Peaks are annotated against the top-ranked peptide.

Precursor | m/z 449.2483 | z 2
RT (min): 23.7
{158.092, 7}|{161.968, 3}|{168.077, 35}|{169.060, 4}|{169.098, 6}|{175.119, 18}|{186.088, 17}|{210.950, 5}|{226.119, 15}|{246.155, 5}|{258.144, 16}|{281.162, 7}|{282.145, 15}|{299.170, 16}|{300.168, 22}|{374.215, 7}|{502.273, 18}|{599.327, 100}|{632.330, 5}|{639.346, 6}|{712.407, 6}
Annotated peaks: y1 +R 175.119, y2 +A 246.155, y3 +Q 374.215, y4 +Q 502.273, y5 +P 599.327, y5(2+) 300.168, y6 +L 712.407, b2 +QG 186.088, b3 +L 299.170, b2-18 168.077, b2-17 169.060, b3-18 281.162, b3-17 282.145, a2 158.092, PQ internal 226.119
Best hit: QGLPQQAR (99%)
Modified residues: none; Chemical formula: C37H64N14O12; Monoisotopic mass: 896.4828 Da; Residues the ladder does not order: Q1-G2

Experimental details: The protein sample was treated with trypsin for digestion. Spectra from Q Exactive.